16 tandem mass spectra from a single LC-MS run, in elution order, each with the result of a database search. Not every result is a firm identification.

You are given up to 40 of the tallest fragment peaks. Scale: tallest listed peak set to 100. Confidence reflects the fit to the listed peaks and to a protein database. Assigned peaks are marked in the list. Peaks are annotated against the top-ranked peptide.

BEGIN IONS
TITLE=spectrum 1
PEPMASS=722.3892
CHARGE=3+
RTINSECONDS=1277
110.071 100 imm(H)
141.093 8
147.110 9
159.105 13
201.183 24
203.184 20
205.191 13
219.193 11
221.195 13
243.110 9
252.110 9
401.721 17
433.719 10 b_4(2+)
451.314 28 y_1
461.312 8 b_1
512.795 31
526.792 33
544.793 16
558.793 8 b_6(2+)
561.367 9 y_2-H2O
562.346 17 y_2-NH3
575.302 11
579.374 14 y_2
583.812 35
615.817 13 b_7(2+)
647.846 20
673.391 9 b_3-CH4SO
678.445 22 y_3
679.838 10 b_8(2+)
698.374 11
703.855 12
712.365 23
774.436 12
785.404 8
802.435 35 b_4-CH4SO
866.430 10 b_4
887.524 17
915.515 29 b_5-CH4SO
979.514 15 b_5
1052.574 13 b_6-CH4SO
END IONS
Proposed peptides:
1) (itraq8)-RM(ox)EELHNQEVQK(itraq8) (99%)
Molecular formula: C77[13C]14H153N27[15N]2O29S | Mass error: -2.9 ppm | Backbone bonds with an ion: 9 of 11 | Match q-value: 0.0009

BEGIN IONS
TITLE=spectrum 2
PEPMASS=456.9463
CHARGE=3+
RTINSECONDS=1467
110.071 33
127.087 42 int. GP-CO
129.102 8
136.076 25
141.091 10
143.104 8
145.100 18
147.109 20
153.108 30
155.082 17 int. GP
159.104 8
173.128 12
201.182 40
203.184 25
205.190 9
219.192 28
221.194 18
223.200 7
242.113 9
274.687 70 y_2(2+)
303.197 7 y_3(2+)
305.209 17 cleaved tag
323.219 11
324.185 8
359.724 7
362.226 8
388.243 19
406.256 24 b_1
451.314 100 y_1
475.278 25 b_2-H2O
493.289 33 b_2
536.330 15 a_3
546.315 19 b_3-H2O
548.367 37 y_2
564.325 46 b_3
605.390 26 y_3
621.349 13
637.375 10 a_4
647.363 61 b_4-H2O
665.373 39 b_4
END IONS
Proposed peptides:
1) (itraq8)-TSATVGPK(itraq8) (99%)
Molecular formula: C46[13C]14H105N15[15N]2O18 | Mass error: -4.6 ppm | Backbone bonds with an ion: 7 of 7 | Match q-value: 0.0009

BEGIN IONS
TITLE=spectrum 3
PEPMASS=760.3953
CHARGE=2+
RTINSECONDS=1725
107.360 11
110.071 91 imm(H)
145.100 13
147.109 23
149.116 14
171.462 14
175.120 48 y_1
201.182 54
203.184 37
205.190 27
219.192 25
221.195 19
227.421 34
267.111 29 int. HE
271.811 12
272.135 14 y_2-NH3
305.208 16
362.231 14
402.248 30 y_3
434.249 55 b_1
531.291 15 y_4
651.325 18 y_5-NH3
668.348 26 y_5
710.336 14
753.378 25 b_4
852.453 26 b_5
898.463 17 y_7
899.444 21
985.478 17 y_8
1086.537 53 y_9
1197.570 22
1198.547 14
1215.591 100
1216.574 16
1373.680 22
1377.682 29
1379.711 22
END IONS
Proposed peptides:
1) (itraq8)-ETSMVHELNR (99%)
Molecular formula: C56[13C]7H106N19[15N]O21S | Mass error: -0.4 ppm | Backbone bonds with an ion: 8 of 9 | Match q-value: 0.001

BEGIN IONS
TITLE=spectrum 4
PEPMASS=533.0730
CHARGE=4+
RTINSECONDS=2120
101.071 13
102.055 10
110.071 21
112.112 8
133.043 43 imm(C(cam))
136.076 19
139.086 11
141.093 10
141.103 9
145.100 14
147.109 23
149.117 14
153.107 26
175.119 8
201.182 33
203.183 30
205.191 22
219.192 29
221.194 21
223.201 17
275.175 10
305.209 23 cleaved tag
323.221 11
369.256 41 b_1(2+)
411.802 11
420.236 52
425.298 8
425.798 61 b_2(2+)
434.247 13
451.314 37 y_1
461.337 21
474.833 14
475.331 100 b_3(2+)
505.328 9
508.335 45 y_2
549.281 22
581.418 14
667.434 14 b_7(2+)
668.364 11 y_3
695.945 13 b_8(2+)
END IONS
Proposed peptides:
1) (itraq8)-K(itraq8)LVIVGDGAC(cam)GK(itraq8) (99%)
Molecular formula: C73[13C]21H165N24[15N]3O25S | Mass error: -8.3 ppm | Backbone bonds with an ion: 8 of 11 | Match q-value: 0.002

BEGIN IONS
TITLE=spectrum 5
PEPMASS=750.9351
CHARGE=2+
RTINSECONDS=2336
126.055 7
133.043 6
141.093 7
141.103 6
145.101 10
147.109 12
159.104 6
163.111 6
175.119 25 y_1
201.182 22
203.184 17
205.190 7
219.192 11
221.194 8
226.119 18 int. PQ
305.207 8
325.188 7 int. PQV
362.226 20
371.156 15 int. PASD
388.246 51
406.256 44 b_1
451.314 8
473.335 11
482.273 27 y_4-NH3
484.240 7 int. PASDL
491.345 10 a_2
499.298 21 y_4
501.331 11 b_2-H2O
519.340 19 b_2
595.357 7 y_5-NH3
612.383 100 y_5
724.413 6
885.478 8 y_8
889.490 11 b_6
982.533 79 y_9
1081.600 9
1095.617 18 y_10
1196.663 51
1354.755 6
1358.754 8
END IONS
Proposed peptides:
1) (itraq8)-TIPASDLPQVR (99%)
Molecular formula: C59[13C]7H113N18[15N]O20 | Mass error: -3.9 ppm | Backbone bonds with an ion: 6 of 10 | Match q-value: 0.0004

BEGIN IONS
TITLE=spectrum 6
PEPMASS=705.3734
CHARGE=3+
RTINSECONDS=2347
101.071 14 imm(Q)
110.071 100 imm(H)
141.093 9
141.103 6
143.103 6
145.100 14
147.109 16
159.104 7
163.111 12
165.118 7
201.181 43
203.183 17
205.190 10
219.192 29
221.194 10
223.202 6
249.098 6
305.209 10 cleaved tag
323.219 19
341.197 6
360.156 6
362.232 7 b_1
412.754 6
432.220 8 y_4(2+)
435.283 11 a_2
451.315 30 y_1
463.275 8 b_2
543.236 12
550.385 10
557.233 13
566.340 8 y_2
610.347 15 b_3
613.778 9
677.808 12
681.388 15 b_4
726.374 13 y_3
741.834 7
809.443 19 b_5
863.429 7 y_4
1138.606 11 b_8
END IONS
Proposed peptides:
1) (itraq8)-GTFAQLSELHC(cam)DK(itraq8) (99%)
Molecular formula: C78[13C]14H148N24[15N]2O28S | Mass error: -4.9 ppm | Backbone bonds with an ion: 10 of 12 | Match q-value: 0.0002

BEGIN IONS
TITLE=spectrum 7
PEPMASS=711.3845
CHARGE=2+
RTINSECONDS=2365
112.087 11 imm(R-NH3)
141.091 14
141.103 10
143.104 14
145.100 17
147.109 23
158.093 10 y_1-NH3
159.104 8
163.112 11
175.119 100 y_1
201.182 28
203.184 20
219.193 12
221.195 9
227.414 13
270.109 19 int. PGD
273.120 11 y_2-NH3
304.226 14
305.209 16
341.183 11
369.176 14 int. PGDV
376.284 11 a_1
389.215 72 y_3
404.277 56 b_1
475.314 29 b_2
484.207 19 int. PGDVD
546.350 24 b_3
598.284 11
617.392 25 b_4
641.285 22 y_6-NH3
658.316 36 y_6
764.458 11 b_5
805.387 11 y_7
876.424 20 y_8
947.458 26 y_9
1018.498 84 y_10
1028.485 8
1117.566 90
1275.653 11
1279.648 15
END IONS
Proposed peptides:
1) (itraq8)-VAAAFPGDVDR (99%)
Molecular formula: C56[13C]7H100N17[15N]O19 | Mass error: -5.1 ppm | Backbone bonds with an ion: 7 of 10 | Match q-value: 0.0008

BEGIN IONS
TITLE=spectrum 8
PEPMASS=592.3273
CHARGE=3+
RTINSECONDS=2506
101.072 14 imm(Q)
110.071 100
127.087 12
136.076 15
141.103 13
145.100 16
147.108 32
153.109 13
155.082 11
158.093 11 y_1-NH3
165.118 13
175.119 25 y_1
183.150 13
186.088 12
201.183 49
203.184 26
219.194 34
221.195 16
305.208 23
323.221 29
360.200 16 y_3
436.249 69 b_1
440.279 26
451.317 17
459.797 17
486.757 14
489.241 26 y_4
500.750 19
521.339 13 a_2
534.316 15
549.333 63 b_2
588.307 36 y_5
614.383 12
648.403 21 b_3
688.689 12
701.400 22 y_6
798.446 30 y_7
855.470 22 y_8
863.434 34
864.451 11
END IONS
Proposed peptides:
1) (itraq8)-MLVSGQGPLVENAR (99%)
Molecular formula: C69[13C]7H131N22[15N]O23S | Mass error: -6.4 ppm | Backbone bonds with an ion: 10 of 13 | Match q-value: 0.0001

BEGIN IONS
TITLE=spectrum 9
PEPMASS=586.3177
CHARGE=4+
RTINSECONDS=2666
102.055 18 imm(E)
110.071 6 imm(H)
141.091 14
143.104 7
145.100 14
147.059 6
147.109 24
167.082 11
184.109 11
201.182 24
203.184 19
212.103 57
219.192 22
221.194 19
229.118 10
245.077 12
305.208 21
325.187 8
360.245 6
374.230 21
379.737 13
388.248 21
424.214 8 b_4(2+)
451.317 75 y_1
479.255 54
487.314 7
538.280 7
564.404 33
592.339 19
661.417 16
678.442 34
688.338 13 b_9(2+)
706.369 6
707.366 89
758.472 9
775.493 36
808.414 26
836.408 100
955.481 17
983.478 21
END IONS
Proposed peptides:
1) (itraq8)-FEEHVQSVDIAAFNK(itraq8) (60%)
2) (itraq8)-LWESVERSDEENLK(itraq8) (10%)
3) another sequence or form (30%)

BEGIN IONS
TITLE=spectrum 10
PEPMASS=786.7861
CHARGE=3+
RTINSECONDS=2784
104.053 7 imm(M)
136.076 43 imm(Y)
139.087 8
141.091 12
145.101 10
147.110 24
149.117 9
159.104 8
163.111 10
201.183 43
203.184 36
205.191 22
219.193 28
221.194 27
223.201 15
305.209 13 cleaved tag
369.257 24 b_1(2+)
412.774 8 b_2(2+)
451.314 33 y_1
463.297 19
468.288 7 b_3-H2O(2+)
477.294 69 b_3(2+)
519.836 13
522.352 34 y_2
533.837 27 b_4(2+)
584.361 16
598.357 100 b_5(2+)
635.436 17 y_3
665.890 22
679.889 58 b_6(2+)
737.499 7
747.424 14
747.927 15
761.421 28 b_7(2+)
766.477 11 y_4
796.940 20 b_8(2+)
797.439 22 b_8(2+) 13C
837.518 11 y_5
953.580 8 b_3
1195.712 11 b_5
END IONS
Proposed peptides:
1) (itraq8)-K(itraq8)SEIEYYAMLAK(itraq8) (99%)
Molecular formula: C87[13C]21H176N23[15N]3O29S | Mass error: -2.9 ppm | Backbone bonds with an ion: 11 of 11 | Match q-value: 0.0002

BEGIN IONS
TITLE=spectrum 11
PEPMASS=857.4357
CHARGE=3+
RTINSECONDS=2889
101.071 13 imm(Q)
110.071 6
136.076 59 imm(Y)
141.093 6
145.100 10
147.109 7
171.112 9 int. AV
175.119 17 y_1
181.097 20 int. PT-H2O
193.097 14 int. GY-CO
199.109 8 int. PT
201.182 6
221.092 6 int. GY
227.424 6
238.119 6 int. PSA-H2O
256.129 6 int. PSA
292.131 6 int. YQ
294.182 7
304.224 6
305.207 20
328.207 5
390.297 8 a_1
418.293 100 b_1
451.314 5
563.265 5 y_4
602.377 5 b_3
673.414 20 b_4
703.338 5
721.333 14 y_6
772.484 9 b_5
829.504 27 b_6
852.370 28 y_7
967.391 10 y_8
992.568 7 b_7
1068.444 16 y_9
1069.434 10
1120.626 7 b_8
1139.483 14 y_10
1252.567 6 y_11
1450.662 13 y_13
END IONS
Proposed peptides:
1) (itraq8)-IPSAVGYQPTLATDMGTMQER (99%)
Molecular formula: C103[13C]7H180N29[15N]O36S2 | Mass error: +1.1 ppm | Backbone bonds with an ion: 15 of 20 | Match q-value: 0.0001

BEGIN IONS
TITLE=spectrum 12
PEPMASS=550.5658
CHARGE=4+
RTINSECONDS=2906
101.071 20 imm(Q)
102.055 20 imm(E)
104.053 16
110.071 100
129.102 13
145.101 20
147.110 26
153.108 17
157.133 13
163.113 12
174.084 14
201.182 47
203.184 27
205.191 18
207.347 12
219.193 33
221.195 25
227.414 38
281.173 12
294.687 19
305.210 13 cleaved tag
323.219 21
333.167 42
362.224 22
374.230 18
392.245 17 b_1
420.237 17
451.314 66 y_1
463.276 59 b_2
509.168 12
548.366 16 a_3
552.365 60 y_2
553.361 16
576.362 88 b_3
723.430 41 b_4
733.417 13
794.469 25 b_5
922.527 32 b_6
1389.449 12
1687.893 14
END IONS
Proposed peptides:
1) (itraq8)-SALFAQLNQGEAITK(itraq8) (99%)
Molecular formula: C84[13C]14H163N25[15N]2O29 | Mass error: -8.1 ppm | Backbone bonds with an ion: 8 of 14 | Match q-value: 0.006

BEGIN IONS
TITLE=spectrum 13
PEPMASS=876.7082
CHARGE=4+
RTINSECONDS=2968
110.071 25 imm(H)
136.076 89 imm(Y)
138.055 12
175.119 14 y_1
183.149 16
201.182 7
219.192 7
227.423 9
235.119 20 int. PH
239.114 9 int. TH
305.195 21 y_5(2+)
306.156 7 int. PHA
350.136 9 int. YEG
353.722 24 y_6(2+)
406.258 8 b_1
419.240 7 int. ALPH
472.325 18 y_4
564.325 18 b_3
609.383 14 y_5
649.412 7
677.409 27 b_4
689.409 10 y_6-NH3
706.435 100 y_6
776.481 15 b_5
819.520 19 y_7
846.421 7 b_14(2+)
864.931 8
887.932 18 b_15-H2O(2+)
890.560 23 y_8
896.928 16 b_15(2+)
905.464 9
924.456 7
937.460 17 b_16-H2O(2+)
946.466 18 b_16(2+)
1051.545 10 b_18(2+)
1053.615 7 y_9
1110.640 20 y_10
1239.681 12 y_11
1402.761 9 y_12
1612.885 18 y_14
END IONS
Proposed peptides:
1) (itraq8)-TTGIVM(ox)DSGDGVTHTVPIYEGYALPHAILR (99%)
Molecular formula: C149[13C]7H247N40[15N]O48S | Mass error: -1.0 ppm | Backbone bonds with an ion: 17 of 29 | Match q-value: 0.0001

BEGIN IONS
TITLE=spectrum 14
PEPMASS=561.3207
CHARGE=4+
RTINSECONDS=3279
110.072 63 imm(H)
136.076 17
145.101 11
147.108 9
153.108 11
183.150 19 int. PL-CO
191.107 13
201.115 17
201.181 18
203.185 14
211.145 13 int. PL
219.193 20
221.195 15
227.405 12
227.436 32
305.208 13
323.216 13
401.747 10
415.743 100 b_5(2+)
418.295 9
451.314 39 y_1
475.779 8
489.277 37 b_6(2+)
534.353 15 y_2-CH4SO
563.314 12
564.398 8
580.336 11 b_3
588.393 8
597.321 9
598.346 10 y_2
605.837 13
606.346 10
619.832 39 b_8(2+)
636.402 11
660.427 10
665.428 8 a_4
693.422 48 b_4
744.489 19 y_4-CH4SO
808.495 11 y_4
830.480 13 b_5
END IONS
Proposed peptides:
1) (itraq8)-FAGLHFFNPVPLM(ox)K(itraq8) (99%)
Molecular formula: C94[13C]14H164N24[15N]2O23S | Mass error: -2.5 ppm | Backbone bonds with an ion: 8 of 13 | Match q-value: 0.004

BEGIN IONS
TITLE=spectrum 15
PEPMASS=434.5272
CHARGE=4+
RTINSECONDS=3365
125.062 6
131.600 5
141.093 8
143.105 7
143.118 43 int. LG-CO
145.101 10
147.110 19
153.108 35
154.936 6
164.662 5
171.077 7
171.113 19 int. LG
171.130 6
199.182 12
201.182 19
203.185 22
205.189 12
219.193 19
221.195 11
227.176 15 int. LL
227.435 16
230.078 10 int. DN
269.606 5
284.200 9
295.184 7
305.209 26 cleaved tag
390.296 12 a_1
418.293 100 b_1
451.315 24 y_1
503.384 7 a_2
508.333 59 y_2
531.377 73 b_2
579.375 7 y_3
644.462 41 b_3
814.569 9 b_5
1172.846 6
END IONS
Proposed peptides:
1) (itraq8)-ILLLGLDNAGK(itraq8) (99%)
Molecular formula: C65[13C]14H139N19[15N]2O21 | Mass error: -3.9 ppm | Backbone bonds with an ion: 7 of 10 | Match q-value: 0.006

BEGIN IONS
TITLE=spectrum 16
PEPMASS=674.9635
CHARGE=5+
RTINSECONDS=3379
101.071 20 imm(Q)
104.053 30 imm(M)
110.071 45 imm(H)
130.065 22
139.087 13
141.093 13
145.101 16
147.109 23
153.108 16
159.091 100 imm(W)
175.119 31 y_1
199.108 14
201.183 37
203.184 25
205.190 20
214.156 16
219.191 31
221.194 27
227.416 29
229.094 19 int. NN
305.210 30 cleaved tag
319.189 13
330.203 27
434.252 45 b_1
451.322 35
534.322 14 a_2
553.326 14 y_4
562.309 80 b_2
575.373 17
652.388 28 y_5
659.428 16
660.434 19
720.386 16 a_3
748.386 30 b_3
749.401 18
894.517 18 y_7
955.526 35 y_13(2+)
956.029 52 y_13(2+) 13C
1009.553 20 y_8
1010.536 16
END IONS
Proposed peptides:
1) (itraq8)-EQWLNNMQIPEK(itraq8)LEDLEVIQHR (90%)
Molecular formula: C135[13C]14H240N40[15N]2O44S | Mass error: -4.5 ppm | Backbone bonds with an ion: 9 of 21 | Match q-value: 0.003

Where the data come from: Organism(s): Capra hircus. Sample conditions: strain: Anhui white goat; material: ovary; itraq mix: prepubertal and pubertal ovaries. The peptides result from digestion with trypsin. Measurements were performed with Q Exactive HF as the instrument.